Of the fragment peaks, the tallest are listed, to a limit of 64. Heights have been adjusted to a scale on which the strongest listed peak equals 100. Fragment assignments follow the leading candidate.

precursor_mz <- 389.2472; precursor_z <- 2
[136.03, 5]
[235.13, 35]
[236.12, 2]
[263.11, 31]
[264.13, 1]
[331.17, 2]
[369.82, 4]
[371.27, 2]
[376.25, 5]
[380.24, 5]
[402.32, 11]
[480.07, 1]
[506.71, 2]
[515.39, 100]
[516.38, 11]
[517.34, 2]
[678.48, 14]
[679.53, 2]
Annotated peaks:
331.17 → y3 +LAK
402.32 → y4 +A
515.39 → y5 +L
678.48 → y6 +Y
263.11 → b2 +VY
376.25 → b3 +L
235.13 → a2
380.24 → precursor-H2O 2+
136.03 → Imm-Y
516.38 → y5 M+1
679.53 → y6 M+1
Putative IDs:
  VYLALAK | confident
Modifications: none | Calculated mass: 776.4796 Da | Mass error: +0.3 ppm | Explained intensity: 94% | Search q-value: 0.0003 | Neutral mass: 776.480 Da | Order taken from the database: L5-K7

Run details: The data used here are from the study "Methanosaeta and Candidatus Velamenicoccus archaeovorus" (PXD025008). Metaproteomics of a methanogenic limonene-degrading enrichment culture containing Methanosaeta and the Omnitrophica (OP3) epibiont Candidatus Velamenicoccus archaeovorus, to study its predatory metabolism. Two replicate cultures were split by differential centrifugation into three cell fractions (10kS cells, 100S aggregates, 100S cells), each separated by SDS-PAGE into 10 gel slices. Recorded for this sample: run type: fraction series; organism: Methanosaeta and Candidatus Velamenicoccus archaeovorus (enrichment culture); material: cells; medium: methanogenic medium with limonene as carbon source; fraction: gel slice 02. Proteolysis was carried out with trypsin. Which instrument and fragmentation? LTQ Orbitrap Velos and CID. Fragment tolerance: 0.5 m/z.